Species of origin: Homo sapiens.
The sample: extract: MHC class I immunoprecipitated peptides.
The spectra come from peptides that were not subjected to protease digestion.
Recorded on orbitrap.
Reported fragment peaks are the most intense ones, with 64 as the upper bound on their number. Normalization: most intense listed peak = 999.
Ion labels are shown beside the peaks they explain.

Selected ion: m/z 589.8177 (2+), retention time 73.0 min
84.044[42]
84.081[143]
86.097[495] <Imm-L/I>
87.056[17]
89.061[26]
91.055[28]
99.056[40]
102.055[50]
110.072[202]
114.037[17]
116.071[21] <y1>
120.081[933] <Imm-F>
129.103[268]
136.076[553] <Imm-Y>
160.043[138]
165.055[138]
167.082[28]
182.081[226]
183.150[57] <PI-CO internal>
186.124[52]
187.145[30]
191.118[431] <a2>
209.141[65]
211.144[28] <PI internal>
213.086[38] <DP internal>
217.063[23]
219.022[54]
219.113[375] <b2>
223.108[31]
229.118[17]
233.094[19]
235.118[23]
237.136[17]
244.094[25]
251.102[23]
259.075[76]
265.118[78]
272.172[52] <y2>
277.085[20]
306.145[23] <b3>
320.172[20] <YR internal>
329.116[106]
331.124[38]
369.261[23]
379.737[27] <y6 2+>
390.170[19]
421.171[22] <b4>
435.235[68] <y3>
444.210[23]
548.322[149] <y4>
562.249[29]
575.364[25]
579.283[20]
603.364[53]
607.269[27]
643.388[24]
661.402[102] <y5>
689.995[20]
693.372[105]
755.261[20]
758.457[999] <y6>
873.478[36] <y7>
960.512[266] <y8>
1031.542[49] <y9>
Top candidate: FASDPILYRP
Confidence: very strong
Modified residues: none; Bond coverage: 9 of 9; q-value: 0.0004; Protein: Pyruvate kinase PKM (PKM, P14618); Residues: 98-107; Species: Homo sapiens; Precursor neutral mass: 1177.621 Da